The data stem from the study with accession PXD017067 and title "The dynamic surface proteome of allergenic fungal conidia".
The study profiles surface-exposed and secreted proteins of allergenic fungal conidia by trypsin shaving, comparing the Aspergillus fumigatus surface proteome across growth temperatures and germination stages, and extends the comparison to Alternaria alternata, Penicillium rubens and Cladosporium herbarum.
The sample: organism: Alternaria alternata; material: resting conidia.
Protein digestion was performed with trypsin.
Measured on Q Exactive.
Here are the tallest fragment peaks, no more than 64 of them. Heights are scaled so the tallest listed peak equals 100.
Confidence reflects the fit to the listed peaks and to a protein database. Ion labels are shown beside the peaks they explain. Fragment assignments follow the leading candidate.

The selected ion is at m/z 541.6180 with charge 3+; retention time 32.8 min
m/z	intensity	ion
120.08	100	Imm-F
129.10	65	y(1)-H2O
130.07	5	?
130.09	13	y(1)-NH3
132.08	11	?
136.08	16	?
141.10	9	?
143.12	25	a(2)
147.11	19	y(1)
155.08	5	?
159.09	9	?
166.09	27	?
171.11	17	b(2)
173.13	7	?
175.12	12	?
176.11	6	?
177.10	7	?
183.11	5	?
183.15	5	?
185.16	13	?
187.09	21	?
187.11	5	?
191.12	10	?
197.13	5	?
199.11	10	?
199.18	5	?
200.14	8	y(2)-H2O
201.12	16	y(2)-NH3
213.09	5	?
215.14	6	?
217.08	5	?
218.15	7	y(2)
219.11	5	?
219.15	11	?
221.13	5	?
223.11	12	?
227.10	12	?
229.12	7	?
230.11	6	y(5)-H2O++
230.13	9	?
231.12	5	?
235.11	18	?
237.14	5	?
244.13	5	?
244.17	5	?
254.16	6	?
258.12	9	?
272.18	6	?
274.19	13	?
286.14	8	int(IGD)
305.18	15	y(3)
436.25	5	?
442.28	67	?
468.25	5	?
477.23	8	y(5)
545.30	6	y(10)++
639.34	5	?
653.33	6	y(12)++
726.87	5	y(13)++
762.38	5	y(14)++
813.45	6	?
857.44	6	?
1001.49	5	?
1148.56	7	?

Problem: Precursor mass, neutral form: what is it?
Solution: 1621.832 Da = 3 × (m/z − 1.00728).

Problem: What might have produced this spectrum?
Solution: VAFTDTERLIGDSAK (confident)

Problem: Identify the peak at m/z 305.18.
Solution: m/z: 305.18 | Ion: y(3) | Description: the last 3 residues (SAK), charge 1+